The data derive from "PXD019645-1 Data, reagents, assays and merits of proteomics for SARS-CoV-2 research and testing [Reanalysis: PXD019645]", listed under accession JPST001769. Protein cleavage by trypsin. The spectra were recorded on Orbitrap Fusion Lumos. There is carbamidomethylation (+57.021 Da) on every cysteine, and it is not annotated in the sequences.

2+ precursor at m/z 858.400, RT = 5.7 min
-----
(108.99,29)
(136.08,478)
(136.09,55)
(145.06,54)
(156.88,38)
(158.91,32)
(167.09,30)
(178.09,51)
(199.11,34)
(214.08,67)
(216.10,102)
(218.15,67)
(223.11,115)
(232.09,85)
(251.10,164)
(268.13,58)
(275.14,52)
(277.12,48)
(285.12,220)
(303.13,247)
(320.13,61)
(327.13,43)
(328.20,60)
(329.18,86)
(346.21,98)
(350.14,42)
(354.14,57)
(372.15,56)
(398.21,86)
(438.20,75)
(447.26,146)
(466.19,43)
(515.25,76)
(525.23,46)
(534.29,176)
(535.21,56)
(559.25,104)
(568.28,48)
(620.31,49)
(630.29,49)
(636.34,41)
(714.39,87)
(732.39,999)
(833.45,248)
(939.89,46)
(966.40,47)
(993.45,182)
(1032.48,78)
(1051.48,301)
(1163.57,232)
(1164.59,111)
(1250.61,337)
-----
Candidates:
- YSSGASIGCTPTSTQAK 99%
Mods: only the fixed ones
Share of listed intensity explained: 73%
Bonds covered: 10 of 16
Neutral mass: 1714.785 Da
Ion assignments: 136.08 (Y immonium), 145.06 (internal SG), 199.11 (internal TP), 214.08 (internal SSG-H2O), 216.10 (internal SGA), 218.15 (y2), 223.11 (a2), 232.09 (internal SSG), 251.10 (b2), 303.13 (internal SSGA), 320.13 (b3-H2O), 328.20 (y3-H2O), 329.18 (y3-NH3), 346.21 (y3), 438.20 (a5), 447.26 (y4), 466.19 (b5), 515.25 (internal PTSTQ), 534.29 (y5), 535.21 (b6-H2O), 714.39 (y7-H2O), 732.39 (y7), 833.45 (y8), 966.40 (b10-H2O), 993.45 (y9), 1032.48 (y10-H2O), 1163.57 (y11), 1250.61 (y12)